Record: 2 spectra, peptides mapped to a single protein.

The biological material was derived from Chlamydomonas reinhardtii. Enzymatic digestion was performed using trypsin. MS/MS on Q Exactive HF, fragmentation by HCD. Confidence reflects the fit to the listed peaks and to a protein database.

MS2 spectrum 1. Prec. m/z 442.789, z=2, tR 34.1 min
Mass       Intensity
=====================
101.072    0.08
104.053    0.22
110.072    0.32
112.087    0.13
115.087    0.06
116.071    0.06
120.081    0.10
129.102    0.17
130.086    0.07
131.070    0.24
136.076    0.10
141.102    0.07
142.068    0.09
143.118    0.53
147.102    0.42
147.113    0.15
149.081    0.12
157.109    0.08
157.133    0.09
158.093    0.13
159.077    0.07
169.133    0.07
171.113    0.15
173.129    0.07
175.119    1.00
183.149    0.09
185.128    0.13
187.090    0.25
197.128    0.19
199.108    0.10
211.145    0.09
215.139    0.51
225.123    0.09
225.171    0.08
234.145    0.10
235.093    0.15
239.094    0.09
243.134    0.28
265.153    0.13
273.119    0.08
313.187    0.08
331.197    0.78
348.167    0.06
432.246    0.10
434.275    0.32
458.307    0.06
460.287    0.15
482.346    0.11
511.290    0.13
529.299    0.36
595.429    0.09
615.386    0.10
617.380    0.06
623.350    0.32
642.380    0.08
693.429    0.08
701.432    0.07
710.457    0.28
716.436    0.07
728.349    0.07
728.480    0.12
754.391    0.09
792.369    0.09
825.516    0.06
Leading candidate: RLVLLDR
Assignment confidence: 98%
Annotated peaks: 112.09 [Imm-R-NH3]; 157.11 [y1-H2O]; 158.09 [y1-NH3]; 175.12 [y1]; 273.12 [y2-NH3]; 434.28 [precursor-NH3²⁺]; 482.35 [b4]; 595.43 [b5]; 615.39 [y5]; 693.43 [b6-NH3]; 710.46 [b6]
Apparently also in the isolation window: ELLPTPSK, 2+, precursor 442.76. Ions: 147.11 [y1]; 234.15 [y2]; 243.13 [b2]; 331.20 [y3]; 432.25 [y4]; 529.30 [y5]; 642.38 [y6]

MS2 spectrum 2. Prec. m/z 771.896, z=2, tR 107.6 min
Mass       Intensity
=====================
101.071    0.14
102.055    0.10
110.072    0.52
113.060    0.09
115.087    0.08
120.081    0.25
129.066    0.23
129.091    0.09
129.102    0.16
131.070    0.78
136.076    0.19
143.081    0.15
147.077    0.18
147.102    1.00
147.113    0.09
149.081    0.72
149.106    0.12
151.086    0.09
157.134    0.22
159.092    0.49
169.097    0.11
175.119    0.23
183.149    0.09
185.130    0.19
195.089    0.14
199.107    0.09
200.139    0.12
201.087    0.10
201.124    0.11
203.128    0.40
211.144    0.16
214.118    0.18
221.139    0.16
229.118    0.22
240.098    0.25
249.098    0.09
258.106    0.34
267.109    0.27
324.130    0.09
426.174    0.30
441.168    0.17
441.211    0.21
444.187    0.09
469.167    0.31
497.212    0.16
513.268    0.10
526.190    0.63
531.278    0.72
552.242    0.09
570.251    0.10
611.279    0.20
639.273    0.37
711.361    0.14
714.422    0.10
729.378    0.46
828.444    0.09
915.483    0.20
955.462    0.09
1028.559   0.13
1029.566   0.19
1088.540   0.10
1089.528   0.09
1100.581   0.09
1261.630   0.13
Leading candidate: EQWALSVPTPGTEK
Assignment confidence: 99%
Annotated peaks: 101.07 [Imm-Q]; 102.06 [a1]; 129.10 [y1-H2O]; 147.11 [y1]; 159.09 [Imm-W]; 240.10 [b2-H2O]; 258.11 [b2]; 426.17 [b3-H2O]; 444.19 [b3]; 497.21 [b4-H2O]; 513.27 [y5-H2O]; 531.28 [y5]; 611.28 [b5-NH3]; 711.36 [y7-H2O]; 729.38 [y7]; 828.44 [y8]; 915.48 [y9]; 1028.56 [y10]

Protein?
EML-like second beta-propeller domain-containing protein (CHLRE_06g303400v5, A0A2K3DR49).